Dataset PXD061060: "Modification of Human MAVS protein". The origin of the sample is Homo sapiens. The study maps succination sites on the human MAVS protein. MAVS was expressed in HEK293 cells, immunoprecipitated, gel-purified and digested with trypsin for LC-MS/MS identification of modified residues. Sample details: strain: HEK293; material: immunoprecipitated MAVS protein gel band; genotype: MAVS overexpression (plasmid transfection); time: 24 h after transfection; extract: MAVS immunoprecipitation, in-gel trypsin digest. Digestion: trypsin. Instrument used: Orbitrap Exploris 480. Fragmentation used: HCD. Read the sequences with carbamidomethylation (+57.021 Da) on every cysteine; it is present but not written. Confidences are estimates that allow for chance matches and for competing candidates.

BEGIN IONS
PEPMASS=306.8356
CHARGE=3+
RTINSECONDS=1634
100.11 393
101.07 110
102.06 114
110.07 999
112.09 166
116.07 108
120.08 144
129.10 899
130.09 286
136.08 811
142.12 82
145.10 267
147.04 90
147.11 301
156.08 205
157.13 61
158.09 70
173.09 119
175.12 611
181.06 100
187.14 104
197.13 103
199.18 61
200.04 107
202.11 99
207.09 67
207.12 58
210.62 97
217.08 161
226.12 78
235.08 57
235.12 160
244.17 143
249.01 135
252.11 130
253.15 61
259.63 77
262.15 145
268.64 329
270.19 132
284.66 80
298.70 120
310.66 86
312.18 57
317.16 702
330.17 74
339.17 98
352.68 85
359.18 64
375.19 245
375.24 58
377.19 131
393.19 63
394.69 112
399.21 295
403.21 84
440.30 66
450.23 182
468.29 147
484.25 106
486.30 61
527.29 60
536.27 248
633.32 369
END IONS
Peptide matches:
#1 LTAPHSHR [confident, 99%]
Mods: none
Chemical formula: C39H63N15O11
Error: +2.0 ppm
Bond coverage: 7 of 7
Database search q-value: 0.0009
Protein match: Protein Lines homolog 1 (LINS1, Q8NG48)
Taxon: Homo sapiens
Precursor neutral mass: 917.485 Da
Peak identities:
imm. H	110.07
imm. R-NH3	112.09
y1-NH3	158.09
y1	175.12
a2	187.14
b2-H2O	197.13
y4-H2O(2+)	259.63
y4(2+)	268.64
y2	312.18
y5(2+)	317.16
y6(2+)	352.68
APHS internal	393.19
y7-NH3(2+)	394.69
y3	399.21
y7(2+)	403.21
y4	536.27
y5	633.32